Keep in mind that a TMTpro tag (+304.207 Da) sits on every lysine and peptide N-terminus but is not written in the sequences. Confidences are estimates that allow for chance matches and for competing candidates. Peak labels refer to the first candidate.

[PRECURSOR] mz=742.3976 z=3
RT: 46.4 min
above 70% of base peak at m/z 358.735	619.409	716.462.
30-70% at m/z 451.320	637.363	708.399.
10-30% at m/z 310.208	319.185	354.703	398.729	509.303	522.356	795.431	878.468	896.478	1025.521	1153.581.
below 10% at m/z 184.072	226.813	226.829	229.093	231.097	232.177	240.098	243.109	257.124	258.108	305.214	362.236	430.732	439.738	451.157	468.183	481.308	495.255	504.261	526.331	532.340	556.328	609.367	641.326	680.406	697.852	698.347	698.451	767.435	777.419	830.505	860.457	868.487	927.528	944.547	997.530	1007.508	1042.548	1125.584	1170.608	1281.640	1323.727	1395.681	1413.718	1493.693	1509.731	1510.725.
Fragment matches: 229.093 [internal NN], 231.097 [internal TE], 240.098 [internal EQ-18], 243.109 [internal QN], 257.124 [internal QQ], 258.108 [internal EQ], 305.214 [whole tag], 310.208 [y(3)^2], 358.735 [y(4)^2], 362.236 [b(1)], 451.320 [y(1)], 481.308 [a(2)], 509.303 [b(2)], 522.356 [y(2)], 609.367 [a(3)], 619.409 [y(3)], 637.363 [b(3)], 680.406 [a(4)], 698.451 [y(4)-18], 708.399 [b(4)], 716.462 [y(4)], 767.435 [a(5)], 777.419 [b(5)-18], 795.431 [b(5)], 830.505 [y(5)], 868.487 [a(6)], 878.468 [b(6)-18], 896.478 [b(6)], 927.528 [y(6)-17], 944.547 [y(6)], 997.530 [a(7)], 1007.508 [b(7)-18], 1025.521 [b(7)], 1125.584 [a(8)], 1153.581 [b(8)], 1281.640 [b(9)], 1395.681 [b(10)], 1413.718 [y(10)-17], 1509.731 [b(11)]
Ranked matches:
#1 GFQASTEQQNNPPAK (confidence 0.99)
Modified residues: only the fixed ones | Molecular formula: C84[13C]14H155N23[15N]4O31 | Calculated monoisotopic mass: 2224.1733 Da | Precursor mass error: -1.1 ppm | Bonds covered: 14 of 14 | Order not fixed by the main ion series: none

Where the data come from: Proteolysis: trypsin. Source instrument: Orbitrap Fusion Lumos.